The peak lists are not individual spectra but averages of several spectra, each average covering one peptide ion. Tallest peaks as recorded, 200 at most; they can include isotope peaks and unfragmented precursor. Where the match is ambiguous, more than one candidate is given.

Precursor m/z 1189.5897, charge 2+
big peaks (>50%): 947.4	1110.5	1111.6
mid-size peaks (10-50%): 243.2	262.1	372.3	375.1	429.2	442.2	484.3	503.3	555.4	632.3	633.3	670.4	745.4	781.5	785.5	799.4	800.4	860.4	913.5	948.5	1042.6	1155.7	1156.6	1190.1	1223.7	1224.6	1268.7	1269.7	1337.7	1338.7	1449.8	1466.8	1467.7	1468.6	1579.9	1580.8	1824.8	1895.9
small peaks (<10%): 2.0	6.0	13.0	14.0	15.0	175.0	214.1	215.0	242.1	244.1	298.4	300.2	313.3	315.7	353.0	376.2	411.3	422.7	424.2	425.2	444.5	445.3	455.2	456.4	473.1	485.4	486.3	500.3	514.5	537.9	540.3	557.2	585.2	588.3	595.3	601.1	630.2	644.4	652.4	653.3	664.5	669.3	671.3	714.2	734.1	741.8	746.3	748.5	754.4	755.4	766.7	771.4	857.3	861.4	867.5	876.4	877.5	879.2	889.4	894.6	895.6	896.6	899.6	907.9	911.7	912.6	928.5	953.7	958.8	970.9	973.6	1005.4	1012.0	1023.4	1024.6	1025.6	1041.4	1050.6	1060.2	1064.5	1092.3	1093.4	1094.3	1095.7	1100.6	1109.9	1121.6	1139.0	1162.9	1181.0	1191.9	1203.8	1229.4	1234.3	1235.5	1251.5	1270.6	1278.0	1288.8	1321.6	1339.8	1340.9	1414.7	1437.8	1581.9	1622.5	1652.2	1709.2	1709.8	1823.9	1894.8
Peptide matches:
1. IEQLADEIENIYSDLEQLSR, 0.99
Molecular formula: C102H164N26O39
Theoretical neutral mass: 2377.1649 Da
Cleavages seen: 17 of 19
Protein match: Magnesium transport protein CorA (corA, P0ABI4)
Position in protein: 141-160
Protein's organism: Escherichia coli
Residues whose order the peaks leave open: I1-E2, Q3-L4
Matched peaks: 175.0 (y1) | 243.2 (b2) | 262.1 (y2) | 375.1 (y3) | 376.2 (y3 isotope) | 484.3 (b4) | 503.3 (y4) | 555.4 (b5) | 632.3 (y5) | 652.4 (b6-H2O) | 669.3 (y11 2+) | 670.4 (b6) | 745.4 (y6) | 746.3 (y6 isotope) | 771.4 (a7) | 781.5 (b7-H2O or y13-H2O 2+) | 799.4 (b7) | 800.4 (b7 isotope) | 860.4 (y7) | 861.4 (y7 isotope) | 894.6 (b8-H2O) | 895.6 (b8-NH3) | 912.6 (b8 or y15 2+) | 947.4 (y8) | 948.5 (y8 isotope) | 1023.4 (b9-H2O) | 1041.4 (b9) | 1093.4 (y9-NH3) | 1094.3 (y9-NH3 isotope) | 1110.5 (y9) | 1111.6 (y9 isotope) | 1155.7 (b10) | 1223.7 (y10) | 1268.7 (b11) | 1269.7 (b11 isotope) | 1337.7 (y11) | 1338.7 (y11 isotope) | 1414.7 (b12-NH3) | 1466.8 (y12) | 1579.9 (y13) | 1823.9 (y15) | 1894.8 (y16)

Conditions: The sample is from Escherichia coli. Fragmentation method: HCD. Fragment m/z values are accurate only to about 0.5.